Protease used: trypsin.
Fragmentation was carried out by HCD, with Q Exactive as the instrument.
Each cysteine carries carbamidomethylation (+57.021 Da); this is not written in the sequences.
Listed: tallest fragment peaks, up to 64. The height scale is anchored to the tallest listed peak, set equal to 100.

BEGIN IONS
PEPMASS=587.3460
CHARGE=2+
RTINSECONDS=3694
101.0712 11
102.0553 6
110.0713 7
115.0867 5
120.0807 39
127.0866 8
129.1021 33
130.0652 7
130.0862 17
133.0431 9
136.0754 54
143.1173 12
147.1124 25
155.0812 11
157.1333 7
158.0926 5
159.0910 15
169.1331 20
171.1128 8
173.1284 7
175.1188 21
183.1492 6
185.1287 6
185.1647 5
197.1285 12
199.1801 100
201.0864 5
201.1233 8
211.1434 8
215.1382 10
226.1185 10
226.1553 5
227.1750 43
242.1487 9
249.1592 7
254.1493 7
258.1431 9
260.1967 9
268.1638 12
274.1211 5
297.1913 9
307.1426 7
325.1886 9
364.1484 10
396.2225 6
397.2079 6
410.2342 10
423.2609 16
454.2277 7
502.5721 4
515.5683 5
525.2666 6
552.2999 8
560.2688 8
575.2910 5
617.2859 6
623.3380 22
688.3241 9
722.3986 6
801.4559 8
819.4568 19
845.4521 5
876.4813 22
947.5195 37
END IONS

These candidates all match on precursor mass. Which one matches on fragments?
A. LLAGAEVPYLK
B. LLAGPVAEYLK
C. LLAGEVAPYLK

B, namely LLAGPVAEYLK. The number of matched b and y ions is 8 for A, 11 for B and 8 for C.

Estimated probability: 99%
Assignments: 199.18 = a2, 136.08 = imm. Y, 227.18 = b2, 947.52 = y9, 129.10 = y1-H2O, 147.11 = y1, 623.34 = y5, 876.48 = y8, 169.13 = int(PV-CO), 819.46 = y7, 130.09 = y1-NH3, 423.26 = y3, 268.16 = int(PVA), 143.12 = int(VA-CO), 197.13 = int(PV), 155.08 = int(GP), 410.23 = y7++, 364.15 = int(AEY), 226.12 = int(AGP), 260.20 = y2, 325.19 = int(AGPV), 242.15 = int(LAG), 801.46 = y7-H2O, 552.30 = y4, 127.09 = int(GP-CO), 171.11 = int(VA), 560.27 = int(PVAEY), 157.13 = int(LA-CO), 254.15 = int(GPV), 722.40 = y6, 397.21 = int(PVAE), 185.13 = int(LA), 102.06 = imm. E, 201.09 = int(AE)